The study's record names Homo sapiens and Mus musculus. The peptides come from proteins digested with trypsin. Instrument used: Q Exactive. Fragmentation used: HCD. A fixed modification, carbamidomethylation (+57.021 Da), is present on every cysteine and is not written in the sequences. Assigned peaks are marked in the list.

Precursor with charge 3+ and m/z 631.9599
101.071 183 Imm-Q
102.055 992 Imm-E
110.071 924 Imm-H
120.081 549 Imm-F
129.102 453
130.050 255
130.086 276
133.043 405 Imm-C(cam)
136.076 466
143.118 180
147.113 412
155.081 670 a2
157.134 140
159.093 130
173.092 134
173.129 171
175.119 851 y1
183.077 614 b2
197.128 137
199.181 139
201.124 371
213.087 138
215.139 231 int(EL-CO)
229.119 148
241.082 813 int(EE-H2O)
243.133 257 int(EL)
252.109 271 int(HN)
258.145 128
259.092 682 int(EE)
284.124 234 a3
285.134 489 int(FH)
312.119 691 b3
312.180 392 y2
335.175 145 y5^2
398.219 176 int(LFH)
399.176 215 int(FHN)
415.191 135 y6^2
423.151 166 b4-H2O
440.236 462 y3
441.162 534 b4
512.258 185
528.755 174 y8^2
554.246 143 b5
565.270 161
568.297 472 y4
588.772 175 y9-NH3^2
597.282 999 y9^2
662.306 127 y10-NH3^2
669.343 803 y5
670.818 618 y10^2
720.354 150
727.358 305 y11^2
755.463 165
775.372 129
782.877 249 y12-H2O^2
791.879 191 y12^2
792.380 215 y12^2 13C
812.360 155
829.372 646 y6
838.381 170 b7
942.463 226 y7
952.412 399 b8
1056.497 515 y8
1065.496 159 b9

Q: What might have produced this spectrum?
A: [Gln->pyro-Glu]-QAEELFHNLCTQQHR
Confidence: 0.99
Next best: none in contention